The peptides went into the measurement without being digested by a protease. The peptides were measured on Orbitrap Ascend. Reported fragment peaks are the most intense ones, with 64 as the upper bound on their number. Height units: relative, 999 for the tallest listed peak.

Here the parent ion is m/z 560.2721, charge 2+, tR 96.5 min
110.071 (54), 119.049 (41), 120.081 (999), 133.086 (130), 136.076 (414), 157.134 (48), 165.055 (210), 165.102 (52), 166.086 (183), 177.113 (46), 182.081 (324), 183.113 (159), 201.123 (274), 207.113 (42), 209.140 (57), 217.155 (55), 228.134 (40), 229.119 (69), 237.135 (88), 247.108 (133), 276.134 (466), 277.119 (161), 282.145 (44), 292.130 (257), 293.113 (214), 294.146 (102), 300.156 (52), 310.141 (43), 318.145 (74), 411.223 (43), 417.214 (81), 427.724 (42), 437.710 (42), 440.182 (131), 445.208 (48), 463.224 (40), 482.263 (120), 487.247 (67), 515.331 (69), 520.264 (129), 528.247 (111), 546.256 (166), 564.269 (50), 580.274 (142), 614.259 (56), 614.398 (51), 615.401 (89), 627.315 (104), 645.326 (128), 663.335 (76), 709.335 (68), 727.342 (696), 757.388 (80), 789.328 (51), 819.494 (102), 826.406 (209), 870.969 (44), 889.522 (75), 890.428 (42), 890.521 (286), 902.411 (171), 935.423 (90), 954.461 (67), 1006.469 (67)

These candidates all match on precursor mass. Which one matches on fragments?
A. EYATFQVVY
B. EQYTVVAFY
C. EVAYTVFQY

C - EVAYTVFQY. The b and y ions that match come to 2 for A, 1 for B and 7 for C.

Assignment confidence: almost certain, 99%
Fragment assignments: imm. F at 120.081; imm. Y at 136.076; y1 at 182.081; a2 at 201.123; b2 at 229.119; b3-H2O at 282.145; y2-H2O at 292.130; y2-NH3 at 293.113; b3 at 300.156; y2 at 310.141; y3-NH3 at 440.182; b4-H2O at 445.208; b4 at 463.224; b5-H2O at 546.256; b5 at 564.269; b6-H2O at 645.326; b6 at 663.335